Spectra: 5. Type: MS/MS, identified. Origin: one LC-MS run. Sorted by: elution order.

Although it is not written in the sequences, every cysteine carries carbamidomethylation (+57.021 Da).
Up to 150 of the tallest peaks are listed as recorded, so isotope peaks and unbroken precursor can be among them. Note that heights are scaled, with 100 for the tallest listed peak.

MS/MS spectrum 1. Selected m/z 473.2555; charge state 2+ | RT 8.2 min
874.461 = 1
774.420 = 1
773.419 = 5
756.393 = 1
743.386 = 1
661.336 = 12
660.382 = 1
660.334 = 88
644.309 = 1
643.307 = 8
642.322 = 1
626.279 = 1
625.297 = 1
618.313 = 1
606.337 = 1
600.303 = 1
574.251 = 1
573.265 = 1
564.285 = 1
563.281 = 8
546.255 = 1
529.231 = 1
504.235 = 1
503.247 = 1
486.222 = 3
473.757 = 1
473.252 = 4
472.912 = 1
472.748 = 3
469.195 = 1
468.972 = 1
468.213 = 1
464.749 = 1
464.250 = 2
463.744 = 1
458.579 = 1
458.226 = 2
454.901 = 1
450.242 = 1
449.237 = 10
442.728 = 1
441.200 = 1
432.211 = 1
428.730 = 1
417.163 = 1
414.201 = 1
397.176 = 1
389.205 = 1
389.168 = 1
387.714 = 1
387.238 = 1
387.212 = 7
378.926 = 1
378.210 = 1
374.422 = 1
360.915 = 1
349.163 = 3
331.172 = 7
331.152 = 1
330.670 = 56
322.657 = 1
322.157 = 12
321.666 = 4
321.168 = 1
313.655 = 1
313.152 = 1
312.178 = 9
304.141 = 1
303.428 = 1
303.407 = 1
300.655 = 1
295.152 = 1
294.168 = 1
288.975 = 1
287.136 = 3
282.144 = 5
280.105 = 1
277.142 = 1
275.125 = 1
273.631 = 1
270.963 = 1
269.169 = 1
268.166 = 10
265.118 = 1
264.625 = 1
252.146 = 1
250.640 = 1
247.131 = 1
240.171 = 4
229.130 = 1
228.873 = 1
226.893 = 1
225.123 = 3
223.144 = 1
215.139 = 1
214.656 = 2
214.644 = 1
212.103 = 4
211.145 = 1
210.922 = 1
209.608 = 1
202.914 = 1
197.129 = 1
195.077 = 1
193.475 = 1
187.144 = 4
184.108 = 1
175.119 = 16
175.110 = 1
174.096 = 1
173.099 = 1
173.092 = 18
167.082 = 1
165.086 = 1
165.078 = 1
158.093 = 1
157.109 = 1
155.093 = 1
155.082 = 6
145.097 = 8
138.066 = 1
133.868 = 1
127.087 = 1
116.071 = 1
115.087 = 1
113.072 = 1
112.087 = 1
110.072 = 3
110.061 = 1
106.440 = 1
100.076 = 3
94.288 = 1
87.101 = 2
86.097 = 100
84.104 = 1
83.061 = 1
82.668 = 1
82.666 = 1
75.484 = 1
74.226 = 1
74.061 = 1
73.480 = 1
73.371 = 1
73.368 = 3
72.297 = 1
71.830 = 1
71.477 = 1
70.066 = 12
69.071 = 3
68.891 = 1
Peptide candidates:
1. ATIPNHHR [very high, 99%]
Modified residues: none; Protein: Pyruvate:ferredoxin oxidoreductase, alpha subunit (porA, A0A0S4KTI0)
Explained peaks:
Imm-P 70.066
Imm-T 74.061
Imm-L/I 86.097
Imm-L/I iso1 87.101
Imm-H 110.072
Imm-R-NH3 112.087
a2 145.097
b2-H2O 155.082
y1-H2O 157.109
y1-NH3 158.093
b2 173.092
b2 iso1 174.096
y1 175.119
PN-CO internal 184.108
TI-CO internal 187.144
TI-H2O internal 197.129
IP internal 211.145
PN internal 212.103
TI internal 215.139
HH-CO internal 247.131
b3-H2O 268.166
b3-H2O iso1 269.169
y4-NH3^2 273.631
HH internal 275.125
y4^2 282.144
y2-H2O 294.168
y2-NH3 295.152
y2 312.178
y5-NH3^2 322.157
y5-NH3^2 iso1 322.657
y5^2 330.670
y5^2 iso1 331.172
PNH internal 349.163
y6^2 387.212
y6^2 iso1 387.714
NHH internal 389.168
y7-H2O^2 428.730
y3-NH3 432.211
y3 449.237
y3 iso1 450.242
p-H2O^2 464.250
p-H2O^2 iso1 464.749
p^2 473.252
p^2 iso1 473.757
PNHH internal 486.222
y4-NH3 546.255
y4 563.281
y4 iso1 564.285
y5-NH3 643.307
y5-NH3 iso1 644.309
y5 660.334
y5 iso1 661.336
y6-NH3 756.393
y6 773.419
y6 iso1 774.420
y7 874.461

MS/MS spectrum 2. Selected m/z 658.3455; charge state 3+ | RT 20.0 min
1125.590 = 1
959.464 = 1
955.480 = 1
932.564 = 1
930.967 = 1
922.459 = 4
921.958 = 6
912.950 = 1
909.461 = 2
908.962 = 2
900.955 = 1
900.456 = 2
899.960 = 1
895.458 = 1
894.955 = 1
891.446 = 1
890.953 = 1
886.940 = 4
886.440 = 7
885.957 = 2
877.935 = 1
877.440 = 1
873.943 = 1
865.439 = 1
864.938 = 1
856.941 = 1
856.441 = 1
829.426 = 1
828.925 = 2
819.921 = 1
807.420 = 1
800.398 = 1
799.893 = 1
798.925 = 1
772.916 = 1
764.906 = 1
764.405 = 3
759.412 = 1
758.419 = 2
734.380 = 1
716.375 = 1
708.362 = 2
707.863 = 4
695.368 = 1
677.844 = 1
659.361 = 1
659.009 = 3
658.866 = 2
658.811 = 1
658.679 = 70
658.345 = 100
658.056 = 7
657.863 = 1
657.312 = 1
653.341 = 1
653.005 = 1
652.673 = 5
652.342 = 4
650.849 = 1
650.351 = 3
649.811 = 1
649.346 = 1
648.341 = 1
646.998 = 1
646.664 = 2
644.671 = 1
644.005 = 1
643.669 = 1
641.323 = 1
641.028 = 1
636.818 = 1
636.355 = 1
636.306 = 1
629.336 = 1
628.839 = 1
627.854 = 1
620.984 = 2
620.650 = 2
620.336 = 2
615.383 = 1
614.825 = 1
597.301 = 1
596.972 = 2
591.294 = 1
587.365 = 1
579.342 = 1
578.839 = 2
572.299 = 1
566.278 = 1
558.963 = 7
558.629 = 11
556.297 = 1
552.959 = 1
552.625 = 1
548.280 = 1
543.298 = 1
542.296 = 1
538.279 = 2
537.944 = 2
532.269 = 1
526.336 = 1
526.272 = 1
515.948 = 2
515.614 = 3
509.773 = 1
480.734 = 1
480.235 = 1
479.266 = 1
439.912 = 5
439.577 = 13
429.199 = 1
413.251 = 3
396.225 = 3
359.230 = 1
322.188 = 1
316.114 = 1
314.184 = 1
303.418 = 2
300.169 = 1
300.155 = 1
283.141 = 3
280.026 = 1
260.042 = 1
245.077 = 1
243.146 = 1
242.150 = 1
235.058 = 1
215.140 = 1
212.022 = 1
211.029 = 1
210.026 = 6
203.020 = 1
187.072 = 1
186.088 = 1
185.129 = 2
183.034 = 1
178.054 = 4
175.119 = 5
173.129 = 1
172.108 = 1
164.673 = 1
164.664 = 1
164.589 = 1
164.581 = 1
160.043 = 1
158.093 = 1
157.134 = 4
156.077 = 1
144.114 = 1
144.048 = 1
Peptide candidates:
1. LADELDAARRQNGTLSSR [very high, 99%]
Modified residues: none; Protein: Putative Outer membrane protein, OmpA/MotB family (NITINOP_3176, A0A0S4L0I5)
Explained peaks:
a2 157.134
y1-NH3 158.093
y1 175.119
b2 185.129
b3 300.155
ADE internal 316.114
b4 429.199
y9^2 509.773
b10^2 556.297
y15^3 558.629
y15^3 iso1 558.963
y16^3 596.972
y16^3 iso1 597.301
y11-NH3^2 614.825
y6 620.336
y17^3 620.650
y17^3 iso1 620.984
y12-NH3^2 650.351
y12-NH3^2 iso1 650.849
p-H2O^3 652.342
p-H2O^3 iso1 652.673
p-H2O^3 iso2 653.005
p-H2O^3 iso3 653.341
p^3 658.345
p^3 iso1 658.679
p^3 iso2 659.009
y13-NH3^2 707.863
y13-NH3^2 iso1 708.362
y13^2 716.375
y7 734.380
y14-NH3^2 764.405
y14-NH3^2 iso1 764.906
y14^2 772.916
y15-NH3^2 828.925
y15-NH3^2 iso1 829.426
b16^2 856.441
b16^2 iso1 856.941
y16-NH3^2 886.440
y16-NH3^2 iso1 886.940
b17-H2O^2 890.953
y16^2 894.955
y16^2 iso1 895.458
b17^2 899.960
b17^2 iso1 900.456
b17^2 iso2 900.955
y17-NH3^2 921.958
y17-NH3^2 iso1 922.459
b9 955.480

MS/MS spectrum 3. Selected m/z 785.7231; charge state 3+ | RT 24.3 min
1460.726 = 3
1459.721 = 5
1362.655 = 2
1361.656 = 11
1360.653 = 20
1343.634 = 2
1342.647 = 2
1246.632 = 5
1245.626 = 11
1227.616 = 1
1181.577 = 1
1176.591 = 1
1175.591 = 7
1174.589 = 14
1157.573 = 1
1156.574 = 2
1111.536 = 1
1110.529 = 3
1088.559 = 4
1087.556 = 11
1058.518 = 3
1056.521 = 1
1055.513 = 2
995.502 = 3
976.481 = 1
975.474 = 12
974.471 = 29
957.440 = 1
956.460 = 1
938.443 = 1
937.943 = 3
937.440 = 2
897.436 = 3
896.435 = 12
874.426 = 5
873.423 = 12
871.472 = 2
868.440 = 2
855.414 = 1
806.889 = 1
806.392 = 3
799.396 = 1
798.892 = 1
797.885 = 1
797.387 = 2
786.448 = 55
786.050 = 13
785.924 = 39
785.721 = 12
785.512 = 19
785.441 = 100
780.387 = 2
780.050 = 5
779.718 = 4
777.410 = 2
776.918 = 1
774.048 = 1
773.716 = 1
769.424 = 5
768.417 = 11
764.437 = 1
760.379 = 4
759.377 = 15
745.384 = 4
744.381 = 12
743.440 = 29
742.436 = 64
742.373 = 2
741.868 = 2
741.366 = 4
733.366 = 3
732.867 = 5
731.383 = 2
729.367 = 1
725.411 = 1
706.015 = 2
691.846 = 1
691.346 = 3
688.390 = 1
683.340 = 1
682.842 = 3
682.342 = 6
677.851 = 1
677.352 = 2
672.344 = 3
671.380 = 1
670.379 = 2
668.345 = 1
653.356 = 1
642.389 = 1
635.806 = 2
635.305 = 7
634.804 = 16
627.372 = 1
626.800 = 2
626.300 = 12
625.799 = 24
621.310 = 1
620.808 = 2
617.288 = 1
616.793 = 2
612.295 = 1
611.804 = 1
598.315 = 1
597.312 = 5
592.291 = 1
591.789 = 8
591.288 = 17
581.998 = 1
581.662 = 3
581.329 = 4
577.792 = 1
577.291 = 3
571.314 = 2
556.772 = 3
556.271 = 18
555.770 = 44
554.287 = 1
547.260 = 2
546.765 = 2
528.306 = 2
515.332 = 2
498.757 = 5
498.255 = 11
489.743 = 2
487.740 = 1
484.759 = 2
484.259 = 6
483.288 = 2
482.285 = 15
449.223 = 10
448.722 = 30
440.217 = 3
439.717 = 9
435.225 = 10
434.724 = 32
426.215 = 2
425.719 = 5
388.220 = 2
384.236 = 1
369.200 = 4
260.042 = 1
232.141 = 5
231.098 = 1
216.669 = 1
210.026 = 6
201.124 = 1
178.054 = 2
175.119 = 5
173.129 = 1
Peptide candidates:
1. INRNSSSHVDASLTEFDLHGR [very high, 99%]
Modified residues: none; Protein: Uncharacterized protein (NITINOP_1648, A0A0S4KS99)
Explained peaks:
SL-CO internal 173.129
y1 175.119
SL internal 201.124
TE internal 231.098
y2 232.141
y3 369.200
b3 384.236
b8-H2O^2 439.717
b8-H2O^2 iso1 440.217
b8^2 448.722
b8^2 iso1 449.223
y4 482.285
y4 iso1 483.288
y8^2 487.740
b9-NH3^2 489.743
b9^2 498.255
b9^2 iso1 498.757
b10-H2O^2 546.765
b10^2 555.770
b10^2 iso1 556.271
b10^2 iso2 556.772
b11^2 591.288
b11^2 iso1 591.789
b11^2 iso2 592.291
y5 597.312
y5 iso1 598.315
b12-H2O^2 625.799
b12-H2O^2 iso1 626.300
b12-H2O^2 iso2 626.800
b12^2 634.804
b12^2 iso1 635.305
b12^2 iso2 635.806
b6 672.344
b13-H2O^2 682.342
b13-H2O^2 iso1 682.842
b13-H2O^2 iso2 683.340
b13^2 691.346
b13^2 iso1 691.846
a7 731.383
b14-H2O^2 732.867
b14-H2O^2 iso1 733.366
b7-H2O 741.366
b7-H2O iso1 742.373
y6 744.381
y6 iso1 745.384
b7 759.377
b7 iso1 760.379
p-H2O^3 779.718
p-H2O^3 iso1 780.050
p-H2O^3 iso2 780.387
p^3 785.721
p^3 iso1 786.050
b15-H2O^2 797.387
b15-H2O^2 iso1 797.885
b15^2 806.392
b15^2 iso1 806.889
y7-H2O 855.414
a8 868.440
y7 873.423
y7 iso1 874.426
b8 896.435
b8 iso1 897.436
b17^2 937.440
b17^2 iso1 937.943
b17^2 iso2 938.443
y8-H2O 956.460
y8-NH3 957.440
y8 974.471
y8 iso1 975.474
y8 iso2 976.481
b9 995.502
y19-H2O^2 1055.513
y9 1087.556
y9 iso1 1088.559
b10 1110.529
b10 iso1 1111.536
y10-H2O 1156.574
y10-H2O iso1 1157.573
y10 1174.589
y10 iso1 1175.591
y10 iso2 1176.591
b11 1181.577
y11-H2O 1227.616
y11 1245.626
y11 iso1 1246.632
y12-H2O 1342.647
y12-NH3 1343.634
y12 1360.653
y12 iso1 1361.656
y12 iso2 1362.655
y13 1459.721
y13 iso1 1460.726

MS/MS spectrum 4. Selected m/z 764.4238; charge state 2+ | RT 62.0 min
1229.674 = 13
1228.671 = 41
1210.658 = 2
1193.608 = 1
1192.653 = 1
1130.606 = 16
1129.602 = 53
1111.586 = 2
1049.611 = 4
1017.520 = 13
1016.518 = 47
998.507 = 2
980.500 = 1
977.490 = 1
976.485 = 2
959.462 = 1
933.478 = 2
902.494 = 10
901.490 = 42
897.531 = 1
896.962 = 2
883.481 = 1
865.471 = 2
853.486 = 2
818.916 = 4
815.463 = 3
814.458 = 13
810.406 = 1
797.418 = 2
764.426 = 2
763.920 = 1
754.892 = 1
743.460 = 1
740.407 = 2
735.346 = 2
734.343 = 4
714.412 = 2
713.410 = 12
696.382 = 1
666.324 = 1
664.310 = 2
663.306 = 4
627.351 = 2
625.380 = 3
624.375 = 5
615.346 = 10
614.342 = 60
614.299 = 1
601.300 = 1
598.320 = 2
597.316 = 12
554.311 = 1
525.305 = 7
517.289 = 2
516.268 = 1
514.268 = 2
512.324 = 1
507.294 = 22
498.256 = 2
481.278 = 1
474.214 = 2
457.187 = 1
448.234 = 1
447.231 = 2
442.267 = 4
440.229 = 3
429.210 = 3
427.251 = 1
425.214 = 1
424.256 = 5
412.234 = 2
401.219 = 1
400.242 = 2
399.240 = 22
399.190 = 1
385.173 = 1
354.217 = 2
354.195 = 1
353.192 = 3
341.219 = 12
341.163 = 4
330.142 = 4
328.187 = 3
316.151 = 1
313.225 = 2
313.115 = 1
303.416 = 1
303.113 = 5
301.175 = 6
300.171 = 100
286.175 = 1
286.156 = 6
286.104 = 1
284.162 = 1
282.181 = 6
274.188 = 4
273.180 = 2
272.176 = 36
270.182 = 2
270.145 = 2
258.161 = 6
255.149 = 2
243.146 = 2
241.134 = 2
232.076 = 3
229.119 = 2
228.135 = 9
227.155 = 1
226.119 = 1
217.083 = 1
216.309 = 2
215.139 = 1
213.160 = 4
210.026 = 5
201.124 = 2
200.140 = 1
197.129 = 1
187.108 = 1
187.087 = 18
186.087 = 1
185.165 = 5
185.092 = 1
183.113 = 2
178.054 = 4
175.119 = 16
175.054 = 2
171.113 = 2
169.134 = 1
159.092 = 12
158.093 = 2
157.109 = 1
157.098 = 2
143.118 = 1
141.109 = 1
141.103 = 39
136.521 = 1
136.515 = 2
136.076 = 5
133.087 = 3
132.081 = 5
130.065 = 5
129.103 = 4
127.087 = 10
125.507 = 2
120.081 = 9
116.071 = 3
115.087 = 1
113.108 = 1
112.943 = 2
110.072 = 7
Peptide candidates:
1. LWVLDSTVPGWVR [very high, 99%]
Modified residues: none; Protein: Glucose-6-phosphate isomerase (NITINOP_0912, A0A0S4KQ44)
Explained peaks:
y1-H2O 157.109
y1-NH3 158.093
Imm-W 159.092
VP-CO internal 169.134
y1 175.119
TV-H2O internal 183.113
VL-CO internal 185.165
VP internal 197.129
TV internal 201.124
VL internal 213.160
LD internal 229.119
WV-CO internal 258.161
a2 272.176
a2 iso1 273.180
y2 274.188
WV internal 286.156
b2 300.171
b2 iso1 301.175
LDS internal 316.151
VLD internal 328.187
PGW internal 341.163
b3 399.240
b3 iso1 400.242
VPGW internal 440.229
b4 512.324
WVLD internal 514.268
y4 517.289
y5-NH3 597.316
y5-NH3 iso1 598.320
y5 614.342
y5 iso1 615.346
b5 627.351
y6 713.410
y6 iso1 714.412
p^2 764.426
b7-H2O 797.418
y7 814.458
y7 iso1 815.463
y8-H2O 883.481
y8 901.490
y8 iso1 902.494
y9-H2O 998.507
y9 1016.518
y9 iso1 1017.520
y10-H2O 1111.586
y10 1129.602
y10 iso1 1130.606
y11-H2O 1210.658
y11 1228.671
y11 iso1 1229.674

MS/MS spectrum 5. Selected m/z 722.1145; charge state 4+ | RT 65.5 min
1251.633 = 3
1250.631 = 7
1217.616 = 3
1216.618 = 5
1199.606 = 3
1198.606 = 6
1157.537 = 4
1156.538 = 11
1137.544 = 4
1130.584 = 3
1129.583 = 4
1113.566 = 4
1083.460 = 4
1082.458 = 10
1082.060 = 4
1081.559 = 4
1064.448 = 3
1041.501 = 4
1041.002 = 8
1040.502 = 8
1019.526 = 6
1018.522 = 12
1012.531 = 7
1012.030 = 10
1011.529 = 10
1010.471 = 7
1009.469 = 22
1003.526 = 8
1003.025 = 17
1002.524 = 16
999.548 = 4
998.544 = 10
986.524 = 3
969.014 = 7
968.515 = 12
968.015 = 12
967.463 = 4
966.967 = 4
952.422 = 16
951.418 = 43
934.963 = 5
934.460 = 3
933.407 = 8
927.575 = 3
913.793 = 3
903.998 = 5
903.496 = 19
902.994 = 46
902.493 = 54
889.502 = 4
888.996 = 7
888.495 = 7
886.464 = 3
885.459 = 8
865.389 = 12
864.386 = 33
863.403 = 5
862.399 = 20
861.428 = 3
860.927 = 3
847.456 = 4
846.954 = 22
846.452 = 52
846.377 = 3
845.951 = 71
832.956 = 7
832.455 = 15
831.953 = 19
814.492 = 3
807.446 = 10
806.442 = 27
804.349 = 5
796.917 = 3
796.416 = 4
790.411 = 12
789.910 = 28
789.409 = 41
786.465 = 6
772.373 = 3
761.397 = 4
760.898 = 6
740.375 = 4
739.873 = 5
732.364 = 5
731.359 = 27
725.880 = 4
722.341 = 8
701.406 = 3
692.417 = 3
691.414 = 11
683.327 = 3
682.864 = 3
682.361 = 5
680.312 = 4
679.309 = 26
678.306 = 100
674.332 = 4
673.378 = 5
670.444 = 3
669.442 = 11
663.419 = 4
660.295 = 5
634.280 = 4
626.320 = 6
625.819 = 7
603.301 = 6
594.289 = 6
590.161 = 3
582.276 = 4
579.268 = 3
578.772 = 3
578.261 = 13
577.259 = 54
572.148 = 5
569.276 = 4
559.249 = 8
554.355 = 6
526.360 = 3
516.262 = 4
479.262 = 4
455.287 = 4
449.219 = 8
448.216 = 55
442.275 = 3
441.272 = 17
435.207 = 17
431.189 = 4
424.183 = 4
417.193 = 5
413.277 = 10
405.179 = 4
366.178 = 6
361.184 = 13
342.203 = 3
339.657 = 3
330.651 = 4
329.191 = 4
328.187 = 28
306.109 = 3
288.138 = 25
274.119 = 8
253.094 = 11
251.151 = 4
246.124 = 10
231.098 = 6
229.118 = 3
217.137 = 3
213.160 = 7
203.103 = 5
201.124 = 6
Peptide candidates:
1. LVDILHDPDQRFAGLLMSWTESGER [very high, 99%]
Modified residues: none; Protein: Ammonia monooxygenase, subunit B (amoB, A0A0S4KWM9)
Explained peaks:
DI-CO internal 201.124
TE-CO internal 203.103
b2 213.160
DI internal 229.118
TE internal 231.098
SW-CO internal 246.124
LH internal 251.151
HD internal 253.094
SW internal 274.119
b3 328.187
b3 iso1 329.191
y6-H2O^2 330.651
y6^2 339.657
DIL internal 342.203
y3 361.184
LHD internal 366.178
a4 413.277
y7-NH3^2 424.183
y4-NH3 431.189
b4 441.272
b4 iso1 442.275
y4 448.216
y4 iso1 449.219
DILH internal 479.262
a5 526.360
b5 554.355
y5-H2O 559.249
y5 577.259
y5 iso1 578.261
y5 iso2 579.268
y6-H2O 660.295
a6 663.419
y6 678.306
y6 iso1 679.309
y6 iso2 680.312
y12^2 683.327
b6 691.414
b6 iso1 692.417
b13^2 760.898
b13^2 iso1 761.397
b14^2 789.409
b14^2 iso1 789.910
b14^2 iso2 790.411
b7 806.442
b7 iso1 807.446
b15^2 845.951
y7-H2O 846.377
b15^2 iso1 846.452
b15^2 iso2 846.954
b15^2 iso3 847.456
y7 864.386
y7 iso1 865.389
b16^2 902.493
b16^2 iso1 902.994
b16^2 iso2 903.496
b16^2 iso3 903.998
y8-H2O 933.407
y16^2 934.460
y16^2 iso1 934.963
y8 951.418
y8 iso1 952.422
b17^2 968.015
b17^2 iso1 968.515
b17^2 iso2 969.014
b18-H2O^2 1002.524
b18-H2O^2 iso1 1003.025
b18-H2O^2 iso2 1003.526
b18^2 1011.529
b18^2 iso1 1012.030
b18^2 iso2 1012.531
b9 1018.522
b9 iso1 1019.526
y18^2 1040.502
y18^2 iso1 1041.002
y18^2 iso2 1041.501
y9-H2O 1064.448
y9 1082.458
y9 iso1 1083.460

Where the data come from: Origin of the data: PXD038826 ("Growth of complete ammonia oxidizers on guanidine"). The sample was obtained from Candidatus Nitrospira inopinata. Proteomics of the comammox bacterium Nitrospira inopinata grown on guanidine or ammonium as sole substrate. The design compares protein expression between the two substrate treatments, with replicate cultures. Protease for the digest: trypsin. Acquisition details: instrument Q Exactive HF, fragmentation HCD.